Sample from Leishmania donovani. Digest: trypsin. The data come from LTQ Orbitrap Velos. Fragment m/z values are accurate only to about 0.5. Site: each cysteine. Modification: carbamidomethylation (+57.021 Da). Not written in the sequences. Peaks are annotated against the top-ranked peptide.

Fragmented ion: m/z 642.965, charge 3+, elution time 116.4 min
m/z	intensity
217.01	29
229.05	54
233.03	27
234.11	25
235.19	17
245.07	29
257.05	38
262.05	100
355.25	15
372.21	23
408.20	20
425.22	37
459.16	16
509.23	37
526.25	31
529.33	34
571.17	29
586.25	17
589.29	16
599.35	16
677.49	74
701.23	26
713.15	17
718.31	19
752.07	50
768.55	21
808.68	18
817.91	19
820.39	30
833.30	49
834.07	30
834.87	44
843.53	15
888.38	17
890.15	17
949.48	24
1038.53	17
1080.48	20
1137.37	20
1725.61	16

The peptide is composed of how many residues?
It contains 17 residues.

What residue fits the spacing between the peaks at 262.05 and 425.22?
The step is 163.17; tyrosine (Y) has residue mass 163.06 and matches it.

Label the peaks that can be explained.
529.33 -> y5, 820.39 -> y8, 949.48 -> y9, 1080.48 -> y10, 701.23 -> y13 2+, 752.07 -> y14 2+, 833.30 -> y15 2+, 262.05 -> b2, 425.22 -> b3, 526.25 -> b4, 245.07 -> b2-NH3, 408.20 -> b3-NH3, 509.23 -> b4-NH3

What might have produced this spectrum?
FNYTSPHMESGFPGEVK
Confidence: confident, 99%

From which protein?
Aldose 1-epimerase family protein (CGC21_6035, E9BRX5), residues 129 to 145; it is shared, with other genes numbering 3.

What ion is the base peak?
m/z 262.05 is identified as b2, representing the first 2 residues (FN), charge 1+.

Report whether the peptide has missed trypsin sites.
Missed sites: 0.